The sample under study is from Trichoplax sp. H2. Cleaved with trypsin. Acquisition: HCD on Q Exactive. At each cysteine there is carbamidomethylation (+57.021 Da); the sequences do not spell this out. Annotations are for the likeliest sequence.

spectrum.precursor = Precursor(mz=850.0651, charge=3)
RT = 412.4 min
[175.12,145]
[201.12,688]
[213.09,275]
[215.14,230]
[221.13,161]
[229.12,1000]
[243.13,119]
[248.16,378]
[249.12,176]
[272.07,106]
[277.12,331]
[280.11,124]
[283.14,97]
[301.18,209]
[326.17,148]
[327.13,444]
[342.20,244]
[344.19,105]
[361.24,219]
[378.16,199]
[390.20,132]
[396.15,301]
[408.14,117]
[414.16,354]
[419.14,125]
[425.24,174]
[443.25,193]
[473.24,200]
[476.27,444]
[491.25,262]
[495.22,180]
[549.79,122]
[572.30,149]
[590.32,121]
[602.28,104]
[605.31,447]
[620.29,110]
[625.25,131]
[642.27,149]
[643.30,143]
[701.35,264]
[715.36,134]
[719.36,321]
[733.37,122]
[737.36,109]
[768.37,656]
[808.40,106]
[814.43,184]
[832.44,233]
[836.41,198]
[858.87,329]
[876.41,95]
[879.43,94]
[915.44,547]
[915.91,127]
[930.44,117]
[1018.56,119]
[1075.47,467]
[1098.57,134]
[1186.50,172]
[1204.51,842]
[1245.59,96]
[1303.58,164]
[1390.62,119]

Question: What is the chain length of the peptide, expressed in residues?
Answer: Its length is 21 residues.

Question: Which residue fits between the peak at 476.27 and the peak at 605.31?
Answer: That is a gap of 129.04, so it matches glutamate (E) (residue mass 129.04).

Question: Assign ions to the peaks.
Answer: 248.16 y2, 361.24 y3, 476.27 y4, 605.31 y5, 768.37 y6, 915.44 y7, 1075.47 y8, 1204.51 y9, 1303.58 y10, 1390.62 y11, 858.87 y14++, 229.12 b2, 342.20 b3, 443.25 b4, 590.32 b5, 719.36 b6, 832.44 b7, 1245.59 b11, 1186.50 y9-H2O, 425.24 b4-H2O, 572.30 b5-H2O, 701.35 b6-H2O, 814.43 b7-H2O, 201.12 a2, 213.09 int(PD), 215.14 int(LT), 221.13 int(TF-CO), 243.13 int(EL), 249.12 int(TF), 277.12 int(FE), 326.17 int(LPD), 327.13 int(PDN), 378.16 int(TFE), 390.20 int(FEL), 408.14 int(YED), 414.16 int(PDNS), 491.25 int(ELTF), 642.27 int(PDNSVE)

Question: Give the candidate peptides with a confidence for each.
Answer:
1. VELTFELPDNSVECFYEDLTK (very strong)

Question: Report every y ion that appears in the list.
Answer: y2, y3, y4, y5, y6, y7, y8, y9, y10, y11 and y14.

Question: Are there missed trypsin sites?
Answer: None.